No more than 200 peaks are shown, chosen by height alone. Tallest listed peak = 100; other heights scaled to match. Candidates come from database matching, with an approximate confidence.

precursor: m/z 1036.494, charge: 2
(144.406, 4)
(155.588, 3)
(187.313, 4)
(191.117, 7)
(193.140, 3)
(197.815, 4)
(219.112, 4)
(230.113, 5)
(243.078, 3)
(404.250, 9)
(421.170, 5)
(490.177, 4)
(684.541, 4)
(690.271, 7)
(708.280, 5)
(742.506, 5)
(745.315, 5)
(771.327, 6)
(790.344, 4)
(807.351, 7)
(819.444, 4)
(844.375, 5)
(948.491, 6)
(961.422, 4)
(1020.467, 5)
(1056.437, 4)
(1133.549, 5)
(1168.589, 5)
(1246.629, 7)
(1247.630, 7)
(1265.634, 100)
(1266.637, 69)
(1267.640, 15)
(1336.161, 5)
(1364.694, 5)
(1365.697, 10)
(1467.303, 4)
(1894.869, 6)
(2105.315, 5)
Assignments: 404.250 (y4), 819.444 (y9), 948.491 (y10 +E), 1168.589 (y12 +GY), 1265.634 (y13 +P), 1364.694 (y14 +V), 219.112 (b2 +AF), 708.280 (b7), 807.351 (b8 +V), 961.422 (b10 +PG), 690.271 (b7-18), 191.117 (a2), 421.170 (FGTD internal), 1266.637 (y13 isotope), 1267.640 (y13 2nd isotope)
ID: AFGTDSEVPGYETGGTVSGIK [90%]
Mods: none
Molecular formula: C90H138N22O34
Calculated monoisotopic mass: 2070.9746 Da
Matched intensity: 68%
Protein: AHNAK nucleoprotein (AHNAK, A0A671VWS5)

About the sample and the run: The biological material was derived from Sparus aurata. The proteins were cleaved with trypsin. Recorded on Q Exactive.